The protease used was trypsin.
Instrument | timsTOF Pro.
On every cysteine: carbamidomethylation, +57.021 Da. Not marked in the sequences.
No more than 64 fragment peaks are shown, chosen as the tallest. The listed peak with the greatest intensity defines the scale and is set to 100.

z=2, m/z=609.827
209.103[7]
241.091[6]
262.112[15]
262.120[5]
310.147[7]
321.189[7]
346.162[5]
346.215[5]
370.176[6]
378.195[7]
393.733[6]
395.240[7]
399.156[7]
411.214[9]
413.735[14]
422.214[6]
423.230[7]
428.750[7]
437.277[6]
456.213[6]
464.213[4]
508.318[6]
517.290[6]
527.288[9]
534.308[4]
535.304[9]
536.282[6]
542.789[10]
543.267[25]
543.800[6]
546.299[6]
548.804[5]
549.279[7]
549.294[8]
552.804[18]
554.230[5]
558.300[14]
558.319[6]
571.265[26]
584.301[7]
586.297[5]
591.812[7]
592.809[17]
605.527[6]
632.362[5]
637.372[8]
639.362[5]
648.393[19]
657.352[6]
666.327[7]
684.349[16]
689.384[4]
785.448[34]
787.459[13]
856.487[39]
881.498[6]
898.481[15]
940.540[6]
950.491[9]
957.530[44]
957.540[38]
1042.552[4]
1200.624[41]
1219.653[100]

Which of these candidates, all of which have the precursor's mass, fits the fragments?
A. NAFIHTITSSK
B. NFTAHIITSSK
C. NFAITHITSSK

Result: B, NFTAHIITSSK. Matching the b and y ions to the spectrum gives 5 for A, 11 for B and 6 for C.

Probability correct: 99%
Fragment annotation: {"535.304": "y5", "648.393": "y6", "785.448": "y7", "856.487": "y8", "428.750": "y8++", "957.540": "y9", "552.804": "y10++", "262.120": "b2", "571.265": "b5", "684.349": "b6", "898.481": "b8", "543.800": "y10-H2O++", "554.230": "b5-NH3", "543.267": "a5"}